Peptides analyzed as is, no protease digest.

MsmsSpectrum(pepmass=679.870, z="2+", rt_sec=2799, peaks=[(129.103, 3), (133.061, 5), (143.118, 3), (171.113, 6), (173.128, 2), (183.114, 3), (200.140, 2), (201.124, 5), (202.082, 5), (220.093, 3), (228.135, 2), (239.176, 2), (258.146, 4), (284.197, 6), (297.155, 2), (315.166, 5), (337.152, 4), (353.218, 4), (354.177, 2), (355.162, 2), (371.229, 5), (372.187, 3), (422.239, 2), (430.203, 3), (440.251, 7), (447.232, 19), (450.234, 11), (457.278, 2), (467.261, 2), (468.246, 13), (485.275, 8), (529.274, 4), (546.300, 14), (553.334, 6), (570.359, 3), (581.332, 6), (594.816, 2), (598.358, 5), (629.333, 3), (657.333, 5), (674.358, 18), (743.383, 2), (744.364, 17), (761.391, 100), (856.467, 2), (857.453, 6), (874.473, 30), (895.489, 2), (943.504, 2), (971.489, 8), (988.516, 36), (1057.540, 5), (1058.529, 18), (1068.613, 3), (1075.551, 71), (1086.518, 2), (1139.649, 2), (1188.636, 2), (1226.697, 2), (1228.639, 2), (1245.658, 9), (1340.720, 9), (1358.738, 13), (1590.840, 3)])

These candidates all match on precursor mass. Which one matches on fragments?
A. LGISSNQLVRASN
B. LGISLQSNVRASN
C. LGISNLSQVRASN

C, i.e. LGISNLSQVRASN.

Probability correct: 99%
Assigned peaks: y7 761.391 | y10 1075.551 | y9 988.516 | y8 874.473 | y4 447.232 | y10-NH3 1058.529 | y6 674.358 | y7-NH3 744.364 | y5 546.300 | b5-NH3 468.246 | precursor 1358.738 | y12 1245.658 | b5 485.275 | y9-NH3 971.489 | b2 171.113 | b6-NH3 581.332 | y8-NH3 857.453 | b3 284.197 | y6-NH3 657.333 | int ISN 315.166 | int IS 201.124 | y2-H2O 202.082 | b6 598.358 | b4 371.229 | y10-H2O 1057.540 | y1 133.061 | y5-NH3 529.274 | b4-H2O 353.218 | int GIS 258.146 | int IS-H2O 183.114 | a6 570.359 | b10 1068.613 | y4-NH3 430.203 | y2 220.093 | a2 143.118 | int GISN 372.187 | y8-H2O 856.467 | y11 1188.636 | b5-H2O 467.261 | b9-NH3 895.489 | y12-NH3 1228.639 | a5 457.278 | y7-H2O 743.383 | int ISN-H2O 297.155 | int NL-CO 200.140 | int NL 228.135 | int IS-CO 173.128 | b12 1226.697 | y11(2+) 594.816 | b11 1139.649